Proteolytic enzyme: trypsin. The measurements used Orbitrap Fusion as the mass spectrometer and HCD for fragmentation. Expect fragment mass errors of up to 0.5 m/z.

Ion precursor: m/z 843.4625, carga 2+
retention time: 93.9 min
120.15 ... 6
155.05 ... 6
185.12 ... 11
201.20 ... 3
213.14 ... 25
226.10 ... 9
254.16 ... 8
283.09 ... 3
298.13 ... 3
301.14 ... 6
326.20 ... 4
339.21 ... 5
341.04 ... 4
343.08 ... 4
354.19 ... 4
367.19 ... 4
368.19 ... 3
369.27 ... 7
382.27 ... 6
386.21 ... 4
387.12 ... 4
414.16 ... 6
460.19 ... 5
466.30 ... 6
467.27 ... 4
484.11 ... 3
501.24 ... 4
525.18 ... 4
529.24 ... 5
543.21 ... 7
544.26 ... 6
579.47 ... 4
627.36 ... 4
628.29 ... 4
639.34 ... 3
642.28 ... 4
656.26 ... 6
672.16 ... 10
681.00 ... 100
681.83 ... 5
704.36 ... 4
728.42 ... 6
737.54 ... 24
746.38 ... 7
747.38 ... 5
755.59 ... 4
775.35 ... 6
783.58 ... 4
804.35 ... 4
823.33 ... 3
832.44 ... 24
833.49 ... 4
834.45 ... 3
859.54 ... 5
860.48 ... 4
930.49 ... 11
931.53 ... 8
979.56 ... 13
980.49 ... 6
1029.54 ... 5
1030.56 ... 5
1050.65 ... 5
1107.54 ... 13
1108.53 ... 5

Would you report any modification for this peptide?
Yes, the peptide bears carbamidomethylation on C12.

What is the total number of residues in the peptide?
Length: 17 residues.

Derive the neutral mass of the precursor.
First m/z − 1.00728, then × 2: 1684.910 Da.

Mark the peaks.
immonium F	120.15
a2	185.12
b2	213.14
b3	326.20
b6	579.47
y14 2+	681.00
y6	704.36
y15 2+	737.54
y7	775.35
y8	832.44
y8 13C	833.49
y9	979.56
y9 13C	980.49
y10	1050.65
y11	1107.54
y11 13C	1108.53

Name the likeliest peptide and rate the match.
{"IVLPGVGAFGAC[+57.0215]AANLR": "very high"}

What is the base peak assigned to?
For m/z 681.00, the assignment is y14 2+: the last 14 residues (PGVGAFGACAANLR), charge 2+.

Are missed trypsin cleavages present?
Zero.

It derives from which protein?
Imidazole glycerol phosphate synthase subunit HisH (hisH, A0A7Y7QSX8, Sphingomonas sanguinis), residues 43 to 59.